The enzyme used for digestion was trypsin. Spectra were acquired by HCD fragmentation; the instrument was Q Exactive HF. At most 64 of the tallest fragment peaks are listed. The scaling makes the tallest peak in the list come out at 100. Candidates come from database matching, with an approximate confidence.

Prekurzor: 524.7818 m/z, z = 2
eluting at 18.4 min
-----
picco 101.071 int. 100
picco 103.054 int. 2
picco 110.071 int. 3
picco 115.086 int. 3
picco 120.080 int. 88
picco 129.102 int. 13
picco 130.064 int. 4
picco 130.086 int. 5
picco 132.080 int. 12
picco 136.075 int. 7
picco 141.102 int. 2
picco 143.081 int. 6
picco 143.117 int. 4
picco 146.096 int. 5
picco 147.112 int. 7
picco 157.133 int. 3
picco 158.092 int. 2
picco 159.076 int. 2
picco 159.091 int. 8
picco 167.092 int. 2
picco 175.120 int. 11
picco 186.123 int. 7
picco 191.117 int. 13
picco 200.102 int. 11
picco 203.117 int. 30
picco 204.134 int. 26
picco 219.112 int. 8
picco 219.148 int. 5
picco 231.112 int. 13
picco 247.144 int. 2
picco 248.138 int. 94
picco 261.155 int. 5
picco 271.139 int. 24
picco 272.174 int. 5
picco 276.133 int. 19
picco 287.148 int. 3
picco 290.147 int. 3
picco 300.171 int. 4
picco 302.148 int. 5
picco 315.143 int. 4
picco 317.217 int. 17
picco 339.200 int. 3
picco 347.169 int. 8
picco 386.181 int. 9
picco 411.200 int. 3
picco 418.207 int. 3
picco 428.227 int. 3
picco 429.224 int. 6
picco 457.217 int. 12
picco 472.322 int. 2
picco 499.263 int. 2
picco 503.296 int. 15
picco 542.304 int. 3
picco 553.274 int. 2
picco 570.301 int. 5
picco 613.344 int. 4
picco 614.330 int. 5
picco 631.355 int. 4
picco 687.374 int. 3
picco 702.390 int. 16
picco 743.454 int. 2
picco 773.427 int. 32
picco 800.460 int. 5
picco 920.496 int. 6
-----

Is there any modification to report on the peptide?
Yes. Present: carbamidomethylation on the N-terminus.

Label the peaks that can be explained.
y1 +K at 147.112, y2 +G at 204.134, y3 +L at 317.217, y4 +W at 503.296, y5 +Q at 631.355, y6 +A at 702.390, y7 +A at 773.427, y8 +F at 920.496, b2 +[Carbamidomethyl]-AF at 276.133, b3 +A at 347.169, b4 +A at 418.207, y1-H2O at 129.102, y1-NH3 at 130.086, y2-H2O at 186.123, y5-NH3 at 614.330, a1 at 101.071, a2 at 248.138, internal AA-CO at 115.086, internal AA at 143.081, internal FA-CO at 191.117, internal AQ at 200.102, internal FA at 219.112, internal AAQ at 271.139, internal WL-CO at 272.174, internal QW-CO at 287.148, internal FAA at 290.147, internal WL at 300.171, internal QW at 315.143, internal AQW at 386.181, internal QWL at 428.227, internal AAQW at 457.217, internal AQWL at 499.263, imm. F at 120.080, imm. W at 159.091

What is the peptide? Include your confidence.
1) [Carbamidomethyl]-AFAAQWLGK [0.85]
2) other [0.15]

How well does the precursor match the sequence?
Since the calculated m/z is 524.7824, the error works out to -1.1 ppm.

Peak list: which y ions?
y1, y2, y3, y4, y5, y6, y7 and y8.

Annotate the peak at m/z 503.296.
You are looking at y4 at m/z 503.296, which corresponds to the last 4 residues (WLGK), charge 1+.